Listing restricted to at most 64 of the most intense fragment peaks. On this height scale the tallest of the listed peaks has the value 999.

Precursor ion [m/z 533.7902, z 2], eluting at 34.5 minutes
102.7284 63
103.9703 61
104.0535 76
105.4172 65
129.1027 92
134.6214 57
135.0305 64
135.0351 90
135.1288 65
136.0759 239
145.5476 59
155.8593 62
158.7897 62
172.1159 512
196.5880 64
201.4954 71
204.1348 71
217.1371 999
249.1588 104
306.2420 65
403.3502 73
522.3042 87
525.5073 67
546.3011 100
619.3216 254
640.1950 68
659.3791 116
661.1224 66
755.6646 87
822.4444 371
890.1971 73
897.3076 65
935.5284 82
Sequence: MIYLARN[Deamidated]GK
Reliability: highly likely, 85%
Lower-ranked matches: MIYLAR[Deamidated]NGK, less likely, 10%
Calculated mass: 1065.5641 Da; Error: +1.6 ppm; Share of listed intensity explained: 48%; Bond coverage: 5 of 8; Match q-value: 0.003; Species: Mus musculus; Measured neutral mass: 1065.566 Da; Order taken from the database: A5-N7, G8-K9
Fragment matches for the leading candidate: 104.0535 -> Imm-M, 129.1027 -> y1-H2O, 136.0759 -> Imm-Y, 204.1348 -> y2, 217.1371 -> a2, 546.3011 -> y5, 659.3791 -> y6, 822.4444 -> y7, 935.5284 -> y8

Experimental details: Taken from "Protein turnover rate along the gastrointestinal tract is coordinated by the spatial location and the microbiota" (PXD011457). The sample derives from Mus musculus. Sample details: fraction: SAX fraction pH 11. The protease used was trypsin. Note that fragmentation was by HCD.